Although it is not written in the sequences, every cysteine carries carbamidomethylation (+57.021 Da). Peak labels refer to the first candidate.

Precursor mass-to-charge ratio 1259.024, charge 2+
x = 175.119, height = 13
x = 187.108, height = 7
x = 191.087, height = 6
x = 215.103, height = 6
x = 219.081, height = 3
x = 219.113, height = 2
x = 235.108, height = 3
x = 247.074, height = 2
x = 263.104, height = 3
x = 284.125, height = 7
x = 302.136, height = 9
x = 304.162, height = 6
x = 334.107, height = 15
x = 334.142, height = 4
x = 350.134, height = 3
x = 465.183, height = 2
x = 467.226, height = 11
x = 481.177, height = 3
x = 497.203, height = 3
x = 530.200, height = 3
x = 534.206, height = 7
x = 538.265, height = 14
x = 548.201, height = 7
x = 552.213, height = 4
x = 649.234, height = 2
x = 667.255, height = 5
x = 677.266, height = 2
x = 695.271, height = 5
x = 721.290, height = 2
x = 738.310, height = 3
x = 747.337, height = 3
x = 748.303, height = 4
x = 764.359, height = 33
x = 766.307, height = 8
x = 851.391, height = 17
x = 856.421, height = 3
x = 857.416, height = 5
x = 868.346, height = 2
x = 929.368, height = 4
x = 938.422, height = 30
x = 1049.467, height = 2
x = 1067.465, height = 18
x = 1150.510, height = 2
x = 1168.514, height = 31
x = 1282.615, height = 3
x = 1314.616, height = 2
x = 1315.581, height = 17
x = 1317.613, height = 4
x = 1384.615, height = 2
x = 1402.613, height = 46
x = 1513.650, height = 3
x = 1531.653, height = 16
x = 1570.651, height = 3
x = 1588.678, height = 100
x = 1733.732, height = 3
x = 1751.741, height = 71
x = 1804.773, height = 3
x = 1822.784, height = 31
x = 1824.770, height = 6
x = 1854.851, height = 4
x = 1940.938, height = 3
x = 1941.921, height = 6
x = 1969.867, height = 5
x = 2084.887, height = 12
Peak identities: 175.119 [y1], 304.162 [y2], 467.226 [y3], 538.265 [y4], 764.359 [y6], 851.391 [y7], 938.422 [y8], 1067.465 [y9], 1168.514 [y10], 1315.581 [y11], 1402.613 [y12], 1531.653 [y13], 1588.678 [y14], 1751.741 [y15], 1822.784 [y16], 2084.887 [y18], 215.103 [b2], 302.136 [b3], 548.201 [b5], 695.271 [b6], 766.307 [b7], 929.368 [b8], 747.337 [y6-NH3], 1150.510 [y10-H2O], 1384.615 [y12-H2O], 1513.650 [y13-H2O], 1733.732 [y15-H2O], 1804.773 [y16-H2O], 284.125 [b3-H2O], 677.266 [b6-H2O], 748.303 [b7-H2O], 187.108 [a2], 738.310 [a7], 191.087 [int(SM-CO)], 219.081 [int(SM)], 219.113 [int(FA)], 235.108 [int(AY)], 247.074 [int(MD)], 263.104 [int(DF)], 334.107 [int(SMD)], 334.142 [int(DFA)], 350.134 [int(YGE)], 465.183 [int(MDFA)], 481.177 [int(SMDF)], 497.203 [int(DFAY)]
Best candidate: DVSMDFAYGESFTESSPEAYER (prob. 0.99)
Modified residues: none
Intensity explained: 89%
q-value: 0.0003
Organism: Streptomyces rimosus

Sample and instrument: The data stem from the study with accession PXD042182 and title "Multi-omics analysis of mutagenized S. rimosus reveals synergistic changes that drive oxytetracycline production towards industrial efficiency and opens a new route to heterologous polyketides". The sample comes from Streptomyces rimosus subsp. rimosus. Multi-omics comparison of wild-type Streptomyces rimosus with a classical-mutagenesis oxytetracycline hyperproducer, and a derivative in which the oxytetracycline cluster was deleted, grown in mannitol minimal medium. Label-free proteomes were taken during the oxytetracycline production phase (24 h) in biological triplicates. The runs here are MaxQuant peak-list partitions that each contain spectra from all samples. Experimental condition: material: cells. Digestion of the proteins employed trypsin. Acquisition instrument: Q Exactive HF. Charge deconvolution was applied to those fragments whose charge was readable.